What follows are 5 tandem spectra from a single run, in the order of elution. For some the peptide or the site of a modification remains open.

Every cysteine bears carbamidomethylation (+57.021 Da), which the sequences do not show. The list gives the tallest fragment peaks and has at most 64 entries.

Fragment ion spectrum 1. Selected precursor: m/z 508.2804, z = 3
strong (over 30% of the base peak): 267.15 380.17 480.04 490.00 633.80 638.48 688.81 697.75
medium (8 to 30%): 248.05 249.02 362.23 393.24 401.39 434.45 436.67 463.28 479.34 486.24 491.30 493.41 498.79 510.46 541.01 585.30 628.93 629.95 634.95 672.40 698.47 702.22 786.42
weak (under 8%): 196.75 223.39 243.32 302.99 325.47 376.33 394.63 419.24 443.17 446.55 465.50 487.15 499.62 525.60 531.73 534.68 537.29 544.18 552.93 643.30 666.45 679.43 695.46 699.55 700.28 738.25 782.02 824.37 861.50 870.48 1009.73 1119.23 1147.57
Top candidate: AGQFVFDRARDLK
Conf.: probable
Mass error: +9.3 ppm | Stretches of unproven order: A1-G2, F4-D7, R8-L12
Fragment annotation: 697.75 -> y11 2+ | 633.80 -> y10 2+ | 380.17 -> y6 2+ | 688.81 -> b12 2+ | 486.24 -> b5-NH3 | 585.30 -> y5-NH3 | 487.15 -> b5-NH3 13C

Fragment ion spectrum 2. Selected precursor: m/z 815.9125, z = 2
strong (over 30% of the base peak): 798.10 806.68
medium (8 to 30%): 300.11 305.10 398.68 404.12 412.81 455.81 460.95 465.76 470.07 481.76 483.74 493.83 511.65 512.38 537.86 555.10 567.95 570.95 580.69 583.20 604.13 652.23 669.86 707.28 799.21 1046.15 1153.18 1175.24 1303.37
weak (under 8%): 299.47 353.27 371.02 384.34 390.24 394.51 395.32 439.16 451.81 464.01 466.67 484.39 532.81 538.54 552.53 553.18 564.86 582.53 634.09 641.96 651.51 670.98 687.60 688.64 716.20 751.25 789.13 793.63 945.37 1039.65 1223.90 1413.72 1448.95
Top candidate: EIGLAANNGIATDTDR
Conf.: unlikely
Fragment annotation: 806.68 -> p-H2O 2+ | 652.23 -> b7-NH3 | 555.10 -> b6 | 300.11 -> b3 | 481.76 -> y9 2+ | 751.25 -> y15 2+ | 538.54 -> y10 2+ | 945.37 -> y9-NH3

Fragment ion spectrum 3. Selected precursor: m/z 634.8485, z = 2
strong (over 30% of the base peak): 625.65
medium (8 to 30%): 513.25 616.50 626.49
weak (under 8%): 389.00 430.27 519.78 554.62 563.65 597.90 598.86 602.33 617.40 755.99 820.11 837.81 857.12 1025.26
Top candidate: no confident match

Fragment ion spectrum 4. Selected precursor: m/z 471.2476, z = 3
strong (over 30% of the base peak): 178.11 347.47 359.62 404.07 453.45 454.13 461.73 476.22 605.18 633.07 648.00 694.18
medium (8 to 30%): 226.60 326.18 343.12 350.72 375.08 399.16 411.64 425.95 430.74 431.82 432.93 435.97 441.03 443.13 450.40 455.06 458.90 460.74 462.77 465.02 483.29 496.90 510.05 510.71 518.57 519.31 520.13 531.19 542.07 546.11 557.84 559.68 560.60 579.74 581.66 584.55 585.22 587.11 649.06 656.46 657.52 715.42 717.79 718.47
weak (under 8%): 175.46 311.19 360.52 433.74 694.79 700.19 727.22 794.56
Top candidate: unassigned

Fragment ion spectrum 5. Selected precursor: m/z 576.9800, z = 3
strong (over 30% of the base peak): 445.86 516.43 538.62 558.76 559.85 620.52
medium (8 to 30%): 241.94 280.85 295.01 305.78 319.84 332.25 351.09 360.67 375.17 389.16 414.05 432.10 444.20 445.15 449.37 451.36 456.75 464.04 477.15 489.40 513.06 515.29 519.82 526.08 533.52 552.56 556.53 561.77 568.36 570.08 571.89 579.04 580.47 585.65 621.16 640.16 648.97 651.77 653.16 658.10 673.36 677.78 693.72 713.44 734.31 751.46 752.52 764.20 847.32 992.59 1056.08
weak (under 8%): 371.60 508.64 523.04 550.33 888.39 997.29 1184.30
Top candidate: AATGIEGLDDILAGGLSR
Conf.: probable
Mass error: +7.4 ppm | Stretches of unproven order: A1-I5, E6-L8, D10-I11, L16-R18
Fragment annotation: 620.52 -> b13 2+ | 559.85 -> y6 | 519.82 -> b11-H2O 2+ | 432.10 -> y4 | 414.05 -> b5 or y4-H2O | 658.10 -> y13 2+ | 673.36 -> y7 | 734.31 -> b16 2+ or y15-H2O 2+ | 677.78 -> b15 2+ | 713.44 -> b8 | 451.36 -> y9 2+ | 375.17 -> y3 | 508.64 -> y10 2+

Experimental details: Proteins were digested with trypsin. Instrument and fragmentation method: LTQ Orbitrap, CID. Expect fragment mass errors of up to 0.5 m/z.